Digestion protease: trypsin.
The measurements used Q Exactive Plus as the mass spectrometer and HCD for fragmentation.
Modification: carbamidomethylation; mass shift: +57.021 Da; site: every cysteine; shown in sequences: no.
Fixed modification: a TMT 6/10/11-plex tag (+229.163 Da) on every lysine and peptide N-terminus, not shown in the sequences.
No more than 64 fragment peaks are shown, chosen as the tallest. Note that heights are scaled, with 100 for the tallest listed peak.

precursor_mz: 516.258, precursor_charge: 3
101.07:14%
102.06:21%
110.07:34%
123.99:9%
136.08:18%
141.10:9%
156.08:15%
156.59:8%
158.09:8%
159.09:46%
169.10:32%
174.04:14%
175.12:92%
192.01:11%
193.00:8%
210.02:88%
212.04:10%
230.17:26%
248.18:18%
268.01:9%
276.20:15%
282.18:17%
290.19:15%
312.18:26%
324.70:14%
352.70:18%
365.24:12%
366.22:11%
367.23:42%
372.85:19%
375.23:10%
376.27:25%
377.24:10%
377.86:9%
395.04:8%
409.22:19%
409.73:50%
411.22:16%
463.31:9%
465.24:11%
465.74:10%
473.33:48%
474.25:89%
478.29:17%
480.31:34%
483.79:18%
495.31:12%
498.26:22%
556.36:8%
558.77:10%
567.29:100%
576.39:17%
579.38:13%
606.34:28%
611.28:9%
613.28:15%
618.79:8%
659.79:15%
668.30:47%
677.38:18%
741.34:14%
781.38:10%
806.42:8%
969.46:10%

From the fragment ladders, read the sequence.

The precursor sits at m/z 516.258 with charge 3+, so the neutral mass is 1545.752 Da.

Start at 19.018 (water plus a proton) and follow the y series from the C-terminus:
y1 175.12: +156.10 = R
y2 312.18: +137.06 = H
y3 498.26: +186.08 = W
y4 613.28: +115.02 = D
y5 741.34: +128.06 = Q
Delta (MH+ - last y): 805.42 = residues left unassigned

We read the b series from the N-terminus, starting from a proton (1.007):
b1 377.24: +376.23 = F with the terminal +229.16
b2 478.29: +101.05 = T
b3 606.34: +128.05 = Q
b4 677.38: +71.04 = A
b5 806.42: +129.04 = E

The peptide FTQAEQDWHR is the match, with a theoretical mass of 1545.753 Da.

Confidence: 99%
Marked peaks: {"immonium Q": 101.07, "immonium E": 102.06, "immonium H": 110.07, "y2^2": 156.59, "y1-NH3": 158.09, "immonium W": 159.09, "y1": 175.12, "whole tag": 230.17, "y2": 312.18, "b1": 377.24, "b2": 478.29, "y3": 498.26, "b3": 606.34, "y4": 613.28, "b4": 677.38, "y5": 741.34, "b5": 806.42}